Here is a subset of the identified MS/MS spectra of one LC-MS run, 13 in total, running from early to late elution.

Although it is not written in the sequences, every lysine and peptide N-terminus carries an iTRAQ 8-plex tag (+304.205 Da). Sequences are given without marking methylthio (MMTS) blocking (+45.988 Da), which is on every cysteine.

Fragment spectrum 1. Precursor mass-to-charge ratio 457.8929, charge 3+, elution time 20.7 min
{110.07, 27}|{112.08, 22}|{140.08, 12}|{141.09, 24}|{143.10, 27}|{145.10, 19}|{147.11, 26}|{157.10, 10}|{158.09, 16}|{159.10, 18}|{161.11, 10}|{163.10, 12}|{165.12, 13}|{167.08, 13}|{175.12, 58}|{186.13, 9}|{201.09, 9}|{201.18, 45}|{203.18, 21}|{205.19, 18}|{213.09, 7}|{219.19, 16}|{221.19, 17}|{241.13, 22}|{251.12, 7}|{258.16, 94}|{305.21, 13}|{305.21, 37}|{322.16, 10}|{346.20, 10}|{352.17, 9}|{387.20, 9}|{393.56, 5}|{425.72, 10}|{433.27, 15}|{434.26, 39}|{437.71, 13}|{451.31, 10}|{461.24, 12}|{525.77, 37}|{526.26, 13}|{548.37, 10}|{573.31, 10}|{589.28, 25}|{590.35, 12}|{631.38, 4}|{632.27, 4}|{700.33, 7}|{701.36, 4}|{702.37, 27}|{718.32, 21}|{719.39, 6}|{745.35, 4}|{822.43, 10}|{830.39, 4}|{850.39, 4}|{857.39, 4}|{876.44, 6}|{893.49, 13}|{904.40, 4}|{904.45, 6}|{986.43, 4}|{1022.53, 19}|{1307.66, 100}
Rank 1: EREMAEM[+15.9949]R
Match confidence: firm
Could also be: none in contention
Matched peaks: y2-CH4SO at 258.16, y1 at 175.12, b1 at 434.26, b6²⁺ at 525.77, b3-NH3 at 702.37, imm(R-NH3) at 112.08, y6-CH4SO at 718.32, y1-NH3 at 158.09, b2 at 590.35, b5²⁺ at 461.24, b4²⁺ at 425.72, y2 at 322.16, y3-CH4SO at 387.20, b5-NH3 at 904.45, b3 at 719.39

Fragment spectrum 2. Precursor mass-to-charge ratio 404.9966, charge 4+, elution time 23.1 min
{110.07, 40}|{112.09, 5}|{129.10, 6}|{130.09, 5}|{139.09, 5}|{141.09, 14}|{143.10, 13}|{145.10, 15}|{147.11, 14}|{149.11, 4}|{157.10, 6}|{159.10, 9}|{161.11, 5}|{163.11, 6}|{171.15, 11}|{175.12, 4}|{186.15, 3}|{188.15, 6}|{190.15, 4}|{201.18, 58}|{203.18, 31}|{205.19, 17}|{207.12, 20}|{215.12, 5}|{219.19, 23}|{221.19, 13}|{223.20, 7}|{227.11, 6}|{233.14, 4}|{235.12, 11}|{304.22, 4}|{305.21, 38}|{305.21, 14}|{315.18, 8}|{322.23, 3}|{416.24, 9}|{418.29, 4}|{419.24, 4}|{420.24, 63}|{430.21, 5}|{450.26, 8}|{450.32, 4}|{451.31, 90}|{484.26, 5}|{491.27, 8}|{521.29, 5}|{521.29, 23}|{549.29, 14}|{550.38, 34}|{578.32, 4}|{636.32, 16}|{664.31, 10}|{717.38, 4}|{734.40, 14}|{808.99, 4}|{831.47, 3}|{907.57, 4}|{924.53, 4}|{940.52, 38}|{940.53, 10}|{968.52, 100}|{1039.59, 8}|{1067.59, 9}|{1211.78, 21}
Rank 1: DASRPHVVK
Match confidence: firm
Could also be: none in contention
Matched peaks: b6 at 968.52, y1 at 451.31, b1 at 420.24, imm(H) at 110.07, a6 at 940.52, y2 at 550.38, b4 at 734.40, b5²⁺ at 416.24, b7 at 1067.59, a7 at 1039.59, b2 at 491.27, int ASR at 315.18, imm(R-NH3) at 112.09, b4-NH3 at 717.38, b3 at 578.32, prec²⁺ at 808.99, b5 at 831.47

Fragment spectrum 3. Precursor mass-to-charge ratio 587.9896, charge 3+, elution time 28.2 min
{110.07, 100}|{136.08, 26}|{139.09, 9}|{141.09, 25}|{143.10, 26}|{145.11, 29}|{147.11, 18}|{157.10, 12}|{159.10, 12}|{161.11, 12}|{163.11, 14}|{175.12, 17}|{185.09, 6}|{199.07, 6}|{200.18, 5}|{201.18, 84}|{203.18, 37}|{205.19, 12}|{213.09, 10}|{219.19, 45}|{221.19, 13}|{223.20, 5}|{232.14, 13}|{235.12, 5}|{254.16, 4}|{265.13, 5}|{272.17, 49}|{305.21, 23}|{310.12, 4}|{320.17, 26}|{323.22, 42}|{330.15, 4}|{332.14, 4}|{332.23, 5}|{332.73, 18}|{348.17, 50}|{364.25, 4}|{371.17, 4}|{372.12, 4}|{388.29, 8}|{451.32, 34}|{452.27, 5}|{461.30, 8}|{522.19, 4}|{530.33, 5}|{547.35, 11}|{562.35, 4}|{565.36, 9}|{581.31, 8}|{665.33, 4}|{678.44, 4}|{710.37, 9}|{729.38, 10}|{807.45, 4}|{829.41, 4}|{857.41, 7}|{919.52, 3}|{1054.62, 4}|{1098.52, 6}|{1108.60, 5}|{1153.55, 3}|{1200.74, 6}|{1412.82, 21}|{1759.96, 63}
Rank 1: FEETTADGRK
Match confidence: good
Could also be: none in contention
Matched peaks: y1 at 451.32, intact tag at 305.21, y3²⁺ at 332.73, b3 at 710.37, b2 at 581.31, b7 at 1098.52, b1 at 452.27

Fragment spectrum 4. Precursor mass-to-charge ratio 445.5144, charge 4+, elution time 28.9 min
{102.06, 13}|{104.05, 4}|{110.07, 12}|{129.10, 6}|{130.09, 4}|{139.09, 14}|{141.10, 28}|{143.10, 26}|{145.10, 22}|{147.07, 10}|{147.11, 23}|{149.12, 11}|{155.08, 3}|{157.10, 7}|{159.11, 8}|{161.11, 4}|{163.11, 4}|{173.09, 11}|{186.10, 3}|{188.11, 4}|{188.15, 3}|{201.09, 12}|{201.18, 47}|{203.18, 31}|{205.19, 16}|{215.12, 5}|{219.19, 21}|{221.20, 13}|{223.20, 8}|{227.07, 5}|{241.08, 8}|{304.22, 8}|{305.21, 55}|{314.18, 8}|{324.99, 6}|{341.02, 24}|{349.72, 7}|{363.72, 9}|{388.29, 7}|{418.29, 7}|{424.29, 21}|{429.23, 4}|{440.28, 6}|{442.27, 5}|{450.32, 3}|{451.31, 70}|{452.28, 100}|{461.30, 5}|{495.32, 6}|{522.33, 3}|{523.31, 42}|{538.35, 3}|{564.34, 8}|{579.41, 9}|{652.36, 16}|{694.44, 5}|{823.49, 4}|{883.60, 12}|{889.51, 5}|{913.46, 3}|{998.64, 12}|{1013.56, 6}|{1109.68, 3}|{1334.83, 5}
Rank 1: FAEEDKK
Match confidence: firm
Could also be: none in contention
Matched peaks: b1 at 452.28, y1 at 451.31, intact tag at 305.21, b2 at 523.31, a1 at 424.29, b3 at 652.36, y3 at 998.64, y2 at 883.60, y4²⁺ at 564.34, a2 at 495.32, y4-H2O at 1109.68

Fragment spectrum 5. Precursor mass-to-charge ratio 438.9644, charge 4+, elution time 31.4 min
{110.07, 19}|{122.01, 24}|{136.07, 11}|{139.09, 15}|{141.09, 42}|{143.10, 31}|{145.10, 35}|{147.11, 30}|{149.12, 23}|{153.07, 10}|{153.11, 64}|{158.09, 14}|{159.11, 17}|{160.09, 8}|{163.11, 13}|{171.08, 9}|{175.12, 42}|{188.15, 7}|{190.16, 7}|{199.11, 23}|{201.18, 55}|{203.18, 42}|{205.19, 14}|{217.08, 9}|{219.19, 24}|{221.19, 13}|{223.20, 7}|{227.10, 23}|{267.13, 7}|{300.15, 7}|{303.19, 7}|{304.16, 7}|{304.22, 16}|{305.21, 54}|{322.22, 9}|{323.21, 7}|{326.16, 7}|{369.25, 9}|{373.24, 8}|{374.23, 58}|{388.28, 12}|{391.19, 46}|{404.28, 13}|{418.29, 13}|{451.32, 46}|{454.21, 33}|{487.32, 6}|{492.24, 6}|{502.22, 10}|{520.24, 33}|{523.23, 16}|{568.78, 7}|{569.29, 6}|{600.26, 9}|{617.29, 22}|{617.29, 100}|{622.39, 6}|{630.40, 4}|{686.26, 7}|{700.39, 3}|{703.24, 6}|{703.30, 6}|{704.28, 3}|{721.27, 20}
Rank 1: CCTKPESER
Match confidence: firm
Could also be: none in contention
Matched peaks: y5 at 617.29, intact tag at 305.21, y3 at 391.19, y1 at 175.12, b1 at 454.21, y4 at 520.24, y1-NH3 at 158.09, y5-NH3 at 600.26, b4²⁺ at 568.78, y2 at 304.16

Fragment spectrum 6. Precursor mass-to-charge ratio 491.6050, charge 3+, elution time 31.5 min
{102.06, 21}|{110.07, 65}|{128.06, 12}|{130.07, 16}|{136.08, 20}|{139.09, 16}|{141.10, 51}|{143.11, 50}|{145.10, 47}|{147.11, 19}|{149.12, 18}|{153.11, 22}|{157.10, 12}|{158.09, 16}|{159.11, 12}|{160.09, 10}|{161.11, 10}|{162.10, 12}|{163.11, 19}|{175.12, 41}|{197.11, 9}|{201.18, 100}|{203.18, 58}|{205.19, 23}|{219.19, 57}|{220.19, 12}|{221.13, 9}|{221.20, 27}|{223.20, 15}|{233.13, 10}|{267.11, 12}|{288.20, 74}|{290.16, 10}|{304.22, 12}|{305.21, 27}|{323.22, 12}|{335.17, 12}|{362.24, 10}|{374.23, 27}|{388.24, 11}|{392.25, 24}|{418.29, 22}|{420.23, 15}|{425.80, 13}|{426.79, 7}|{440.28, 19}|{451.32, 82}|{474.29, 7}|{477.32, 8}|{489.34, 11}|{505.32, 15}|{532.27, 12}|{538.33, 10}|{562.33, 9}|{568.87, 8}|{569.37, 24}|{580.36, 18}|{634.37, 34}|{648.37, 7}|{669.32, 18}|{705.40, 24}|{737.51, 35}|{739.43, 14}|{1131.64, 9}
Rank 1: SIEAVHEDIR
Match confidence: firm
Could also be: none in contention
Matched peaks: y2 at 288.20, imm(H) at 110.07, y1 at 175.12, b3 at 634.37, b1 at 392.25, b4 at 705.40, y5 at 669.32, y1-NH3 at 158.09, y7²⁺ at 420.23, b2 at 505.32, y5²⁺ at 335.17, y4 at 532.27

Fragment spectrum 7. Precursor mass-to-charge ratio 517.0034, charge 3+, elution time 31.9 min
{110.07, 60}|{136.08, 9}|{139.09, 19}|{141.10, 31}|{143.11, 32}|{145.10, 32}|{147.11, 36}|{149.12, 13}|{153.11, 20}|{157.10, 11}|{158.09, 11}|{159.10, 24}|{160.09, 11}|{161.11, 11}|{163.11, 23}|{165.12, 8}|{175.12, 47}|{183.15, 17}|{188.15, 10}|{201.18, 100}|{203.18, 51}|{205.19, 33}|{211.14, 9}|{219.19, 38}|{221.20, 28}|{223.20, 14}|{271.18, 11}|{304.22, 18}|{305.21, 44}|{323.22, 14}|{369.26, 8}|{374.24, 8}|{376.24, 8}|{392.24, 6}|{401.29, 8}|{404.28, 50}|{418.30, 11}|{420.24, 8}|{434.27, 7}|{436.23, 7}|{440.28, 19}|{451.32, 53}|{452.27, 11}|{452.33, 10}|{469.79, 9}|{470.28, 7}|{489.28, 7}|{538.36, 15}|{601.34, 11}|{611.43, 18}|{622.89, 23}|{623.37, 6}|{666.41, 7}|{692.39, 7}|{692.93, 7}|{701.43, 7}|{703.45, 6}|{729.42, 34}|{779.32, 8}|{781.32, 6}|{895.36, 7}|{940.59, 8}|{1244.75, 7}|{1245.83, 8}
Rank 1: SNKPIILR
Match confidence: good
Could also be: none in contention
Matched peaks: y1 at 175.12, intact tag at 305.21, b6-NH3²⁺ at 622.89, y5 at 611.43, y1-NH3 at 158.09, y2-NH3 at 271.18, b3²⁺ at 469.79, y3 at 401.29, b1 at 392.24

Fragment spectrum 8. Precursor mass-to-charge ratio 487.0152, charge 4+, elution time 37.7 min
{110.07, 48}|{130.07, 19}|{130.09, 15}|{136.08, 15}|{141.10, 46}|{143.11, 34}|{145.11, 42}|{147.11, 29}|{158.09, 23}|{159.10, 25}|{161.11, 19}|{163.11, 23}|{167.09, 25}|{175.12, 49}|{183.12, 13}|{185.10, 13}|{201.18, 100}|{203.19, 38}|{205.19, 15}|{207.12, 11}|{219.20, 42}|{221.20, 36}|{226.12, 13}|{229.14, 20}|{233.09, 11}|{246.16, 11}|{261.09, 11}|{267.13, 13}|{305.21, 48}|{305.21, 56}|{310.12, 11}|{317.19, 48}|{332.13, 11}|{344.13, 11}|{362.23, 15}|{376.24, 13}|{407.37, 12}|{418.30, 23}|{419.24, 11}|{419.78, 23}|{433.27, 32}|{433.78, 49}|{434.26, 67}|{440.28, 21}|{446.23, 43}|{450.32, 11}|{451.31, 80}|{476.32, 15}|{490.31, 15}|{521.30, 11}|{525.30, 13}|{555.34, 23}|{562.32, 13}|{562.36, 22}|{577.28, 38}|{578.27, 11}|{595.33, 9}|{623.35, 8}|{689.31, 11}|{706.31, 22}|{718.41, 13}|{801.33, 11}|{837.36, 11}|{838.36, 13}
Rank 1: EKLEMEMEAAR
Match confidence: firm
Could also be: none in contention
Matched peaks: b1 at 434.26, intact tag at 305.21, b2²⁺ at 433.78, y1 at 175.12, y3 at 317.19, y4 at 446.23, y5 at 577.28, y1-NH3 at 158.09, y6 at 706.31, b3²⁺ at 490.31, y2 at 246.16, int MEA at 332.13, y7 at 837.36

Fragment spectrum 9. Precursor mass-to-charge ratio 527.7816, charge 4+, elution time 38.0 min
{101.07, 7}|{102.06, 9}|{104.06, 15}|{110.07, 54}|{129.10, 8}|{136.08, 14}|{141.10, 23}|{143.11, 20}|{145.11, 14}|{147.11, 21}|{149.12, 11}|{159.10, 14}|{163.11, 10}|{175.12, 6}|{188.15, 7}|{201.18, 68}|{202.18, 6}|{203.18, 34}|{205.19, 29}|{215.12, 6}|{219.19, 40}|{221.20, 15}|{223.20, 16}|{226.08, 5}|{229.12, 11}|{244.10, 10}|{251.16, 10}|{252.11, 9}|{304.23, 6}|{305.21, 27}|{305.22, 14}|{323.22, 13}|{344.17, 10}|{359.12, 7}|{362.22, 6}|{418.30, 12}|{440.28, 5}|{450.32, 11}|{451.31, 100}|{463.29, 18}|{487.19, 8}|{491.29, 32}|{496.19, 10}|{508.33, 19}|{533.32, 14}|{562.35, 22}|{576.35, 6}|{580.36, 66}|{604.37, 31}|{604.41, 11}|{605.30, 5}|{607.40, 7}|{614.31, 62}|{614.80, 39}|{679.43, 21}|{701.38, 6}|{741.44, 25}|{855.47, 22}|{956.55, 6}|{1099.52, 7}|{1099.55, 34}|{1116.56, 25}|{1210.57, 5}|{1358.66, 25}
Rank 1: WLHNEDQMAVEK
Match confidence: firm
Could also be: none in contention
Matched peaks: y1 at 451.31, y2 at 580.36, b7²⁺ at 614.31, imm(H) at 110.07, b6 at 1099.55, b1 at 491.29, b2 at 604.37, intact tag at 305.21, b3 at 741.44, b8 at 1358.66, y2-H2O at 562.35, b4 at 855.47, y3 at 679.43, a1 at 463.29, imm(E) at 102.06, int HN at 252.11, b7-H2O²⁺ at 605.30, b7-NH3 at 1210.57

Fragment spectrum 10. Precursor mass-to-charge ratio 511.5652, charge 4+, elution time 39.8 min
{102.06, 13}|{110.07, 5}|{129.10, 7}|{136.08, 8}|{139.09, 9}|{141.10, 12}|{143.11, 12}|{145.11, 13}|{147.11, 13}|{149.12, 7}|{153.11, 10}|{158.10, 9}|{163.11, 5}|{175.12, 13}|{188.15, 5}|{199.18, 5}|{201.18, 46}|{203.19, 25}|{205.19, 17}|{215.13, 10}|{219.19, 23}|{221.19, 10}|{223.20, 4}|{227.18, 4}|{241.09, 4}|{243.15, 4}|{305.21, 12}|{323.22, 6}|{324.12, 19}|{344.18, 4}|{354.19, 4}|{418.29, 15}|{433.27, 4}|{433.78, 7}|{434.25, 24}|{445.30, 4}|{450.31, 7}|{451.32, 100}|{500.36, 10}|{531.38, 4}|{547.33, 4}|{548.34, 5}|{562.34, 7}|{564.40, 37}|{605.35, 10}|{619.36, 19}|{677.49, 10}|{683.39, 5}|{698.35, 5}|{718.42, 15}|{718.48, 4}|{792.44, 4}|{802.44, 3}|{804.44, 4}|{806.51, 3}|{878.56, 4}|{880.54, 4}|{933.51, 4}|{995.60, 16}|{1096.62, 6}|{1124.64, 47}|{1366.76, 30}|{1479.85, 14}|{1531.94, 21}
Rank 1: EKEELELLK
Match confidence: firm
Could also be: none in contention
Matched peaks: y1 at 451.32, b4 at 1124.64, y2 at 564.40, b6 at 1366.76, b1 at 434.25, b5²⁺ at 619.36, b3 at 995.60, b7 at 1479.85, y3 at 677.49, b2²⁺ at 433.78

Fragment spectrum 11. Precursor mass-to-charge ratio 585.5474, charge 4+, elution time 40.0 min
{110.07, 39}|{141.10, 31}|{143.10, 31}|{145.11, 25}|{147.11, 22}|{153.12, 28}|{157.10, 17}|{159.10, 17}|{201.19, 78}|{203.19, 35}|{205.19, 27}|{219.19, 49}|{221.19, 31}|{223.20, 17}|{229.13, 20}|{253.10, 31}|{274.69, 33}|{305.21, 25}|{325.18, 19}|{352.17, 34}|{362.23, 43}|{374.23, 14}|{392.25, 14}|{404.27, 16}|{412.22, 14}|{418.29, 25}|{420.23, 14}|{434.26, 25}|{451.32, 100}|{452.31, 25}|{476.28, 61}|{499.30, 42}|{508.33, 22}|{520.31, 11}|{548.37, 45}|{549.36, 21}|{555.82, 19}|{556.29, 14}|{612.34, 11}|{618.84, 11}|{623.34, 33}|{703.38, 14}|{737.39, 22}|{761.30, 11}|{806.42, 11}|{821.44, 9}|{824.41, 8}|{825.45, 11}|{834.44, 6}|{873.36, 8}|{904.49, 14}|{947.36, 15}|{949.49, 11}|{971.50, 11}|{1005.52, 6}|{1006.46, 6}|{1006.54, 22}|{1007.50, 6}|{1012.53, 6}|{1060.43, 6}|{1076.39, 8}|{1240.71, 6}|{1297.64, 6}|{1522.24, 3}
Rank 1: GNFGGSFAGSFGGAGGHAPGVAR
Match confidence: firm
Could also be: none in contention
Matched peaks: b2 at 476.28, b1 at 362.23, y5 at 499.30, imm(H) at 110.07, b3 at 623.34, intact tag at 305.21, b5 at 737.39, y12 at 1006.54, y2-NH3 at 229.13, b6-H2O at 806.42, y11 at 949.49, b7 at 971.50, y9 at 821.44, b6 at 824.41, y15 at 1297.64

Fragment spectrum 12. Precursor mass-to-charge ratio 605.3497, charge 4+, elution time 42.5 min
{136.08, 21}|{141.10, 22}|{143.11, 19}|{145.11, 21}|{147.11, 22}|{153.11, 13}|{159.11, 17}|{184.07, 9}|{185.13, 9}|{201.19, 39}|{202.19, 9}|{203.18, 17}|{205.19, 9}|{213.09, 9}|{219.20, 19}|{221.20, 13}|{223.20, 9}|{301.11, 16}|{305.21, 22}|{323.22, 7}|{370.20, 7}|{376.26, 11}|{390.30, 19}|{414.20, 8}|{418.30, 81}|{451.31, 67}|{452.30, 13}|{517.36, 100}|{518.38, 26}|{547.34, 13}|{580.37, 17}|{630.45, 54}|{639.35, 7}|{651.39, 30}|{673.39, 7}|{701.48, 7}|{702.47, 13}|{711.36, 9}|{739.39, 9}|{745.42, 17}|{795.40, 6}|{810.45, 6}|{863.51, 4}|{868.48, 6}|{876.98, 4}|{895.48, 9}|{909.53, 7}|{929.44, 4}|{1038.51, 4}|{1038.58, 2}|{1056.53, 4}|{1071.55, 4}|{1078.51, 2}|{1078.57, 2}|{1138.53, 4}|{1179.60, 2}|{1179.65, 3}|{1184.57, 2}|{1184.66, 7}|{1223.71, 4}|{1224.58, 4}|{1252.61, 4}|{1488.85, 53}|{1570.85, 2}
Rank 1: IVLANDPDADRLAVAEK
Match confidence: firm
Could also be: none in contention
Matched peaks: b2 at 517.36, b1 at 418.30, y1 at 451.31, b3 at 630.45, y11 at 1488.85, y3 at 651.39, a1 at 390.30, y2 at 580.37, int AND at 301.11, int LAND at 414.20, b4 at 701.48

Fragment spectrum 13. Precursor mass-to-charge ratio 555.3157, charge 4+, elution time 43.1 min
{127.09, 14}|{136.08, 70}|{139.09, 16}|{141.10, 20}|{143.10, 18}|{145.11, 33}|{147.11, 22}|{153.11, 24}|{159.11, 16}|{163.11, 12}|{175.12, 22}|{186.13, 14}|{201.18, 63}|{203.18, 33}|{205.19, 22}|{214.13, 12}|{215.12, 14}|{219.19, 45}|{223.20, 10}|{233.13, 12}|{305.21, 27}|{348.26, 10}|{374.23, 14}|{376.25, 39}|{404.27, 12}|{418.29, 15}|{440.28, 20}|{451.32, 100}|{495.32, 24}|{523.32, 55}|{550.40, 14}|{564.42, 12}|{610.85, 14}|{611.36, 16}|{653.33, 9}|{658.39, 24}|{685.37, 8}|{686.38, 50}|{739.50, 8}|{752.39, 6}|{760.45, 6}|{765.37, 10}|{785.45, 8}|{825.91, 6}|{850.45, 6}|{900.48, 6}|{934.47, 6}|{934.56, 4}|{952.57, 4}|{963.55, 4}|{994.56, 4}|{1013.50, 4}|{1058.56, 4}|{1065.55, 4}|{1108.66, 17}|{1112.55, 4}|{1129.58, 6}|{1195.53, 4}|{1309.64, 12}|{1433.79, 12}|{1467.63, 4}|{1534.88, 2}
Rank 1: AFYVNVLNEEQRK
Match confidence: firm
Could also be: none in contention
Matched peaks: y1 at 451.32, imm(Y) at 136.08, b2 at 523.32, b3 at 686.38, b1 at 376.25, intact tag at 305.21, a3 at 658.39, a2 at 495.32, y7²⁺ at 610.85, y9 at 1433.79, a1 at 348.26, b4 at 785.45

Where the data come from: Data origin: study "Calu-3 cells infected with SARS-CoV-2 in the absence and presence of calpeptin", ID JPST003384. The sample was obtained from Homo sapiens. The sample: strain: Calu-3; material: cells. Proteolysis was carried out with trypsin. Instrument used: TripleTOF 5600.